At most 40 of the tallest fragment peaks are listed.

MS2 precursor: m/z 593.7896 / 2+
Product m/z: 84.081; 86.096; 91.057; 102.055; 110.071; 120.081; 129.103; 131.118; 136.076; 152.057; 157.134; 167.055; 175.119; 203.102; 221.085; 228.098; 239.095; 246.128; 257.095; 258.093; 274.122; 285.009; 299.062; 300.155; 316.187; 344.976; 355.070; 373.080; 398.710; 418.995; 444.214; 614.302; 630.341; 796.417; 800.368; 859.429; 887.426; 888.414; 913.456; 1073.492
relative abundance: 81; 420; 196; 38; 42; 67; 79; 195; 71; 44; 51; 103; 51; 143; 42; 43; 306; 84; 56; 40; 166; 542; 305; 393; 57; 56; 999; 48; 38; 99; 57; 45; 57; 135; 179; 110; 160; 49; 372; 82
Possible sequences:
* LC[Carbamidomethyl]LSRPC[Carbamidomethyl]PPS, near certain
Error: +1.0 ppm
Backbone bonds with an ion: 6 of 9
Labelled peaks:
203.10,y2
300.16,y3
800.37,y7
913.46,y8
1073.49,y9
274.12,b2
630.34,b5
887.43,b7
444.21,b7++
246.13,a2
859.43,a7
86.10,immonium L/I

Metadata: Sample organism: Homo sapiens. The peptides come from proteins digested with trypsin. The measurements used Q Exactive HF as the mass spectrometer and HCD for fragmentation.